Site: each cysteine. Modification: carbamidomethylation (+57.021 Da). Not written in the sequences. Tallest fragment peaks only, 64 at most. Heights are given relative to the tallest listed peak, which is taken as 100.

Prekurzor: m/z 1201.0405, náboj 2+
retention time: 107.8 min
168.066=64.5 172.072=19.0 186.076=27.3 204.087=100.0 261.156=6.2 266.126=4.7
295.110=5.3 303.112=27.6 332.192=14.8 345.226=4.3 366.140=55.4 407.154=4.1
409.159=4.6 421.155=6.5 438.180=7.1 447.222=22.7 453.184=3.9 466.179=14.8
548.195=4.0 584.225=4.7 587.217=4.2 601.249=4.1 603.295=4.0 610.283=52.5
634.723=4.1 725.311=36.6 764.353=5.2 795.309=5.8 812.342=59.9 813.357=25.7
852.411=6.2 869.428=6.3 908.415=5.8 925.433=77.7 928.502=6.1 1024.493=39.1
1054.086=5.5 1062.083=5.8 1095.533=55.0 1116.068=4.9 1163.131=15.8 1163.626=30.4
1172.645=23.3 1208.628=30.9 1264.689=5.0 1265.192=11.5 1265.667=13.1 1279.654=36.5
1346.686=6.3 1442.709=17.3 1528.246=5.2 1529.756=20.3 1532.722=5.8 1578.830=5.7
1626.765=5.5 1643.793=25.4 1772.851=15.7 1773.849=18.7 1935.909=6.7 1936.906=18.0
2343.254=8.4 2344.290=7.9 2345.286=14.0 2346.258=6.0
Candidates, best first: {"GNMYYENSYALAVLSN[+0.9840]YDANK": "99%"}
Chemical formula: C106H153N25O37S
Calculated mass: 2400.0580 Da
Backbone bonds with an ion: 18 of 20
Source protein: Epidermal growth factor receptor (EGFR, P00533)
Organism: Homo sapiens
Neutral mass: 2400.066 Da
Stretches of unproven order: G1-N2, N20-K21
Explained peaks:
261.16	y2 +NK
332.19	y3 +A
447.22	y4 +D
610.28	y5 +Y
725.31	y6 +N[+0.9840]
812.34	y7 +S
925.43	y8 +L
1024.49	y9 +V
1095.53	y10 +A
1208.63	y11 +L
1279.65	y12 +A
1442.71	y13 +Y
1529.76	y14 +S
1643.79	y15 +N
1772.85	y16 +E
1935.91	y17 +Y
172.07	b2 +GN
303.11	b3 +M
466.18	b4 +Y
795.31	y7-NH3
908.42	y8-NH3
1626.77	y15-NH3
438.18	a4
295.11	int. MY
407.15	int. YEN
587.22	int. MYYE
1773.85	y16+i

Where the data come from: The sample under study is from Homo sapiens. Sample details: material: cells; extract: EGFR immunoprecipitate; method: AP-MS, Q Exactive. Proteolysis: trypsin. Fragmented using HCD.